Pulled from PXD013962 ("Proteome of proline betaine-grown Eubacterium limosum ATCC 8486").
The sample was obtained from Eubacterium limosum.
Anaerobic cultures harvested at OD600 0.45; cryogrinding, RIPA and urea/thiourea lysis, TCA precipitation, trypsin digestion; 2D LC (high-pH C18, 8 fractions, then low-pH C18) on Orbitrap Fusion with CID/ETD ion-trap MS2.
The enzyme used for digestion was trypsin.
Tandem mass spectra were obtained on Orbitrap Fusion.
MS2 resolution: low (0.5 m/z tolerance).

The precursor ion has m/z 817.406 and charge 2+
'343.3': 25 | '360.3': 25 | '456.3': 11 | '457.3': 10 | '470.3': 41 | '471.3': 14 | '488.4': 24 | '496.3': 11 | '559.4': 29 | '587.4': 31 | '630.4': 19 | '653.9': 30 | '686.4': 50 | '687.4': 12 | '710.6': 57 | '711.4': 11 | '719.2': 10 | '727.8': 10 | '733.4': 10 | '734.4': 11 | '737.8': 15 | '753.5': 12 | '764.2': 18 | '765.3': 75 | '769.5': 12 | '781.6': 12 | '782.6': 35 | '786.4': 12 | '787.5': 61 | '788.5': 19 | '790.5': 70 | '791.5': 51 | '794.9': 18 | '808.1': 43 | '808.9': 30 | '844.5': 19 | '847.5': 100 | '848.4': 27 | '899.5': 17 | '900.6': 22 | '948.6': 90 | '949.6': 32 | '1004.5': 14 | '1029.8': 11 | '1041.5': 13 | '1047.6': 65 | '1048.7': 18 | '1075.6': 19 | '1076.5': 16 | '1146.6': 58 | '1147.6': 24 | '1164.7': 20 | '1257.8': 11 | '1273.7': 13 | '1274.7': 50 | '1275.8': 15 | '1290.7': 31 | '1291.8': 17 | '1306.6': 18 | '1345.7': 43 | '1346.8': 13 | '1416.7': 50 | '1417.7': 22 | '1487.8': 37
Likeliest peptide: DVIC(cam)VVTGC(cam)AAQAAAK
Estimated probability: 99%
Modified residues: carbamidomethylation on C4 and carbamidomethylation on C9 | Formula: C67H116N20O23S2 | Calculated monoisotopic mass: 1632.7964 Da | Matched intensity: 67% | Backbone bonds with an ion: 12 of 15 | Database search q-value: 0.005 | Neutral mass: 1632.797 Da | Order not fixed by the main ion series: D1-V2, C4-V5, A11-Q12
Matched peaks:
y4-NH3: 343.3
y4: 360.3
b4-H2O or y5-H2O: 470.3
y5 or b4: 488.4
y6: 559.4
b5: 587.4
y7: 630.4
y13(2+): 653.9
b6: 686.4
b6 M+1: 687.4
y14(2+): 710.6
b7-H2O: 769.5
b7: 787.5
b7 M+1: 788.5
y8: 790.5
b8: 844.5
y9: 847.5
y9 M+1: 848.4
y10: 948.6
y10 M+1: 949.6
b9: 1004.5
y11: 1047.6
y11 M+1: 1048.7
b10: 1075.6
b10 M+1: 1076.5
y12 or b11: 1146.6
b12: 1274.7
b12 M+1: 1275.8
y13: 1306.6
b13: 1345.7
b13 M+1: 1346.8
b14: 1416.7
b14 M+1: 1417.7
b15: 1487.8